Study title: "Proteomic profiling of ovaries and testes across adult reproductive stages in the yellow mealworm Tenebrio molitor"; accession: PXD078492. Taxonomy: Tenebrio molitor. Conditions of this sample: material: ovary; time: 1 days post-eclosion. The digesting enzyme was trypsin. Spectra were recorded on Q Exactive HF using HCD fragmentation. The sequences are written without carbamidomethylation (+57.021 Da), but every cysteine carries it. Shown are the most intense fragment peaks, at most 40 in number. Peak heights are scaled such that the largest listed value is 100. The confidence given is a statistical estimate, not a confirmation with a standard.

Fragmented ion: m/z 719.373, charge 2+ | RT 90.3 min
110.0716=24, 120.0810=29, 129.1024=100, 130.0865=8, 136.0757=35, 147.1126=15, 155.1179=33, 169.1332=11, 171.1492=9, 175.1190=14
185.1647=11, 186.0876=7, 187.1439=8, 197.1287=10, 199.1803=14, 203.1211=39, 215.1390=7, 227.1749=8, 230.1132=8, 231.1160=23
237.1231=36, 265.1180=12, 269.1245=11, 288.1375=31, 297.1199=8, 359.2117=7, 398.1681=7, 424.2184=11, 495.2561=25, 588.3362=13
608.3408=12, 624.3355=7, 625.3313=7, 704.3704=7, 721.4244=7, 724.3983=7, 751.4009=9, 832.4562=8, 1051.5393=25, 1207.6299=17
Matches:
  VMGVSDQLIANYK: 0.99
Intensity explained: 52% | Backbone bonds with an ion: 8 of 12 | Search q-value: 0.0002
Fragment assignments:
mz,ion
129.1024,y1-H2O
130.0865,y1-NH3
136.0757,immonium Y
147.1126,y1
203.1211,a2
231.1160,b2
288.1375,b3
424.2184,y3
495.2561,y4
608.3408,y5
721.4244,y6
832.4562,y7-NH3
1051.5393,y9
1207.6299,y11